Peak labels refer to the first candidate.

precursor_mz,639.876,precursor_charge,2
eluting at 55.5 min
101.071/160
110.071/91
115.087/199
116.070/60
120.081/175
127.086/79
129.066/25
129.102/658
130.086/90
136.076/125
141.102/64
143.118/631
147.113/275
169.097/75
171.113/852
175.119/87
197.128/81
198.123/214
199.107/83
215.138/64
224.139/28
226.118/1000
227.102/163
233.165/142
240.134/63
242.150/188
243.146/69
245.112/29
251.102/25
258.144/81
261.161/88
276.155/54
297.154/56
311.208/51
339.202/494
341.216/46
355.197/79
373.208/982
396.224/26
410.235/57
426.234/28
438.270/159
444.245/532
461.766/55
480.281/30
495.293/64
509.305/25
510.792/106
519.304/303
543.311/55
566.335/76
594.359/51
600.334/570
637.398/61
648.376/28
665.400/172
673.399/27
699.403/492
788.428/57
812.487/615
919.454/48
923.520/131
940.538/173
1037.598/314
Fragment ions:
101.07: imm(Q)
129.10: y1-H2O
130.09: y1-NH3
141.10: internal AP-CO
143.12: a2
147.11: y1
169.10: internal AP
171.11: b2
198.12: internal PQ-CO
199.11: internal PE-CO
224.14: b3-H2O
226.12: internal PQ
227.10: internal PE
242.15: b3
258.14: y2-H2O
276.16: y2
297.15: internal APQ
311.21: a4
339.20: b4
341.22: internal QLV
355.20: y3-H2O
373.21: y3
426.23: y4-H2O
438.27: internal PQLV
444.25: y4
461.77: y9-H2O 2+
495.29: internal PQLVG
510.79: y10-NH3 2+
519.30: y10 2+
543.31: y5
594.36: internal PQLVGV
600.33: y6
699.40: y7
812.49: y8
923.52: y9-NH3
940.54: y9
1037.60: y10
Peptide: GLAPQLVGVAPEK (confidence 0.99)
PTMs: none
Monoisotopic mass: 1277.7343 Da
Backbone bonds with an ion: 11 of 12
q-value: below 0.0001
From protein: EF-hand domain-containing protein (DPMN_031890, A0A9D4RIF1)
Protein positions: 427-439
Observed mass: 1277.737 Da
Stretches of unproven order: G1-L2

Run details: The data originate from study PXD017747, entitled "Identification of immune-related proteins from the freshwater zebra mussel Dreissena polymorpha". Species of origin: Dreissena polymorpha. Protease used: trypsin. Mass spectrometer used: Q Exactive HF.